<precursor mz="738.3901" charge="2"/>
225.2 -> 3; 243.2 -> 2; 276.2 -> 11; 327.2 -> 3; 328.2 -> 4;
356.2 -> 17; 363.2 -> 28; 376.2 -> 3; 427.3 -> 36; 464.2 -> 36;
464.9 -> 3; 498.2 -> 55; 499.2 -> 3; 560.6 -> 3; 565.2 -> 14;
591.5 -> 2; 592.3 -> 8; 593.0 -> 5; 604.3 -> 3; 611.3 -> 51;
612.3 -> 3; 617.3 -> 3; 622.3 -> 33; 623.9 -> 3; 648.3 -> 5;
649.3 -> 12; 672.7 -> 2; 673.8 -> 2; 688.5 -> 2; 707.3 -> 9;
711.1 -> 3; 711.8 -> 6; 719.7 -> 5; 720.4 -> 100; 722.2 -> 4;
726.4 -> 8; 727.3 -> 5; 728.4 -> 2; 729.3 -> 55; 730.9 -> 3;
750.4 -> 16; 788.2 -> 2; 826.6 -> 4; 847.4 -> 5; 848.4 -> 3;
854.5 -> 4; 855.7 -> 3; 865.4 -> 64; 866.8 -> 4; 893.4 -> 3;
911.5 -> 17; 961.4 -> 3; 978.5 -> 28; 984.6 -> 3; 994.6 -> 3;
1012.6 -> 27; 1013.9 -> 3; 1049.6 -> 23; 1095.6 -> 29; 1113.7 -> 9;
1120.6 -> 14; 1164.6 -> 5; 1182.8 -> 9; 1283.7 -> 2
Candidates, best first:
1. [+42.0106]-SLIAAIDQGTTSTR 99%
PTMs: acetylation on the N-terminus
Elemental formula: C61H106N18O24
Calculated monoisotopic mass: 1474.7627 Da
Matched intensity: 74%
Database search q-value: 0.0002
Matched peaks: 225.2 -> b2-H2O, 243.2 -> b2, 276.2 -> y2, 328.2 -> a3, 356.2 -> b3, 363.2 -> y3, 427.3 -> b4, 464.2 -> y4, 498.2 -> b5, 499.2 -> b5 13C, 565.2 -> y5, 604.3 -> y6-H2O, 611.3 -> b6, 612.3 -> b6 13C, 622.3 -> y6, 726.4 -> b7, 727.3 -> b7 13C, 729.3 -> p-H2O++, 750.4 -> y7, 847.4 -> y8-H2O, 854.5 -> b8, 865.4 -> y8, 893.4 -> b9-H2O, 911.5 -> b9, 961.4 -> y9-NH3, 978.5 -> y9, 984.6 -> a10, 994.6 -> b10-H2O, 1012.6 -> b10, 1049.6 -> y10, 1095.6 -> b11-H2O, 1113.7 -> b11, 1120.6 -> y11, 1283.7 -> b13-H2O

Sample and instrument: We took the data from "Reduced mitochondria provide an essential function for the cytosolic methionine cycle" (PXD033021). The material is from Paratrimastix pyriformis. Sample details: material: cells; tmt channels: differential centrifugation subcellular fractions (LOPIT). Digestion was done with trypsin. Fragmentation: CID; instrument: Orbitrap Fusion. Low-resolution MS/MS; allow 0.5 m/z on fragment masses.